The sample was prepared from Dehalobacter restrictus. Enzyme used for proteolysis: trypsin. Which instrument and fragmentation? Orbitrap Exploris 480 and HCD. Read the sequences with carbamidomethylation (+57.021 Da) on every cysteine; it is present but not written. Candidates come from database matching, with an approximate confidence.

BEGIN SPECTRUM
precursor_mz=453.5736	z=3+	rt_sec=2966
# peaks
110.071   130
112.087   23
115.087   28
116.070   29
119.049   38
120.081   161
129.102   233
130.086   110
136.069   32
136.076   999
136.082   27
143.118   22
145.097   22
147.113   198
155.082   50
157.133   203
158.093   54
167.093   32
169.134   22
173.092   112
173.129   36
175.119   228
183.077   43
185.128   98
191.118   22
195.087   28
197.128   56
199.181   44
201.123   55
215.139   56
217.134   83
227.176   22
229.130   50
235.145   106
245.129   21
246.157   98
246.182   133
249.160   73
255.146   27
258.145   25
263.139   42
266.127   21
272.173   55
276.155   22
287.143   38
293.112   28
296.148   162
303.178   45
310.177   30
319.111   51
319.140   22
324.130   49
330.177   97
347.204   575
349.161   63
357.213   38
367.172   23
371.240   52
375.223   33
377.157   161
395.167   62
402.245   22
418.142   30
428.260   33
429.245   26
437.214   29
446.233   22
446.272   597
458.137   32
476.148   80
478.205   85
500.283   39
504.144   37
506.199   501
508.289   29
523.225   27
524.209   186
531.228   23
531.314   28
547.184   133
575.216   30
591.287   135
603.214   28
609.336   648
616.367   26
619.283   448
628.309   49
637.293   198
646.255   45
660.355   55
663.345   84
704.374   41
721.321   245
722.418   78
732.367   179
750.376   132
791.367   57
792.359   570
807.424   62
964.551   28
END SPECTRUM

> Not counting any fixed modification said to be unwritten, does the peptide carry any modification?
No, nothing to report.

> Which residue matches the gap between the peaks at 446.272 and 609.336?
That is a gap of 163.064, so it matches tyrosine (Y) (residue mass 163.063).

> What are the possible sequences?
EAGHEIIYVTAR (almost certain)

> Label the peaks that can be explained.
  136.076 imm Y
  609.336 y5
  446.272 y4
  347.204 y3
  506.199 b5-H2O
  619.283 b6-H2O
  175.119 y1
  637.293 b6
  524.209 b5
  732.367 b7-H2O
  377.157 b4-H2O
  750.376 b7
  110.071 imm H
  173.092 a2
  235.145 internal YV-CO
  246.157 y2
  330.177 y3-NH3
  722.418 y6
  395.167 b4
  201.123 internal VT
  158.093 y1-NH3
  229.130 y2-NH3
  324.130 internal GHE
  199.181 internal II-CO
  183.077 b2-H2O
  263.139 internal YV
  173.129 internal VT-CO
  428.260 y4-H2O
  167.093 internal GH-CO
  437.214 internal GHEI
  964.551 y8
  195.087 internal GH
  429.245 y4-NH3
  367.172 a4
  112.087 imm R-NH3
  227.176 internal II
  266.127 internal AGH

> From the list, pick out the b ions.
b4, b5, b6 and b7.

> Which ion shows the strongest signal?
The peak at m/z 136.076 is imm Y: the immonium ion of tyrosine.

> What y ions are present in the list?
y1, y2, y3, y4, y5, y6 and y8.